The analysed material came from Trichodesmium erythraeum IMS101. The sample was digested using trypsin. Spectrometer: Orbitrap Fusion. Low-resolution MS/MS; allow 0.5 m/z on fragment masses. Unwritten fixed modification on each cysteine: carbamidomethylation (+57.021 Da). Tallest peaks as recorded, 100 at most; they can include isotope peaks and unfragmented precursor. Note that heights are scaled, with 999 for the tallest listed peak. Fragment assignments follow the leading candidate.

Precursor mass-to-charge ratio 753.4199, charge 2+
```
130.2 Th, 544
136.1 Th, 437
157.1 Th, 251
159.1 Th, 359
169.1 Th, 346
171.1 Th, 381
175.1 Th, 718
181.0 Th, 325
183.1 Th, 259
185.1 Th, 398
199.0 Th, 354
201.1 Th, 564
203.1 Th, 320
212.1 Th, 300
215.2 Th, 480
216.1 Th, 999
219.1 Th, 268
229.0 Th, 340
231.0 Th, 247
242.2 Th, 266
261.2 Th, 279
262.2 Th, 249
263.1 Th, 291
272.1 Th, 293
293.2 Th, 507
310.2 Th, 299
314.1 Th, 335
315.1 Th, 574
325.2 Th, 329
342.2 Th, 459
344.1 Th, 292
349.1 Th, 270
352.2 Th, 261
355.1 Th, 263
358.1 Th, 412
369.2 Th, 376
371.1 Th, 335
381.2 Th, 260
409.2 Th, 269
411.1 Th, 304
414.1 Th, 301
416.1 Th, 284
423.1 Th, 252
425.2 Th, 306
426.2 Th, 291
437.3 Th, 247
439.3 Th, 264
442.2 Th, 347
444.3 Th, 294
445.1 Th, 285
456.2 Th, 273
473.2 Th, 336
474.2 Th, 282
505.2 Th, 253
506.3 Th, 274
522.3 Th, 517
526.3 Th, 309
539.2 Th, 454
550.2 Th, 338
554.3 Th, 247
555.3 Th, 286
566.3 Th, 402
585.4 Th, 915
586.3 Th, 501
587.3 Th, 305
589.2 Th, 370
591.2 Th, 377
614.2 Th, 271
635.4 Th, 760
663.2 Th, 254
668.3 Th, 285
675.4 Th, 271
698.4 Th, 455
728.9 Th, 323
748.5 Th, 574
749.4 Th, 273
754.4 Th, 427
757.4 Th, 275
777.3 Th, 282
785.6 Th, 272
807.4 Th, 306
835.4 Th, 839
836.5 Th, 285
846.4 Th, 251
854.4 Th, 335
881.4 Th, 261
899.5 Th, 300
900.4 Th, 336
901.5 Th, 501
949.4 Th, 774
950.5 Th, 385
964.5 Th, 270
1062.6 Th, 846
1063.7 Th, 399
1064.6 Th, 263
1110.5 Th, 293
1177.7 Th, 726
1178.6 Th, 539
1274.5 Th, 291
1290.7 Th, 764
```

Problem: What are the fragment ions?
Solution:
* 175.1 = y1 +R
* 522.3 = y4 +AYI
* 635.4 = y5 +L
* 748.5 = y6 +L
* 835.4 = y7 +S
* 949.4 = y8 +N
* 1062.6 = y9 +L
* 1177.7 = y10 +D
* 1290.7 = y11 +L
* 216.1 = b2 +SQ
* 444.3 = b4 +LD
* 157.1 = y1-H2O
* 505.2 = y4-NH3
* 199.0 = b2-NH3
* 539.2 = b5-H2O
* 416.1 = a4
* 136.1 = Imm-Y
* 749.4 = y6 iso1
* 836.5 = y7 iso1
* 950.5 = y8 iso1
* 1063.7 = y9 iso1
* 1178.6 = y10 iso1

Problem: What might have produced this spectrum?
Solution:
1. SQLDLNSLLAYIR [confident]

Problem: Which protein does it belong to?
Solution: Response regulator receiver modulated serine phosphatase with GAF sensor (Tery_4817, Q10VG0), residues 523 to 535.

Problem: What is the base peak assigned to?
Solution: m/z 216.1 represents b2, namely the first 2 residues (SQ), charge 1+.

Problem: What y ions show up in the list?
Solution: y1, y4, y5, y6, y7, y8, y9, y10 and y11.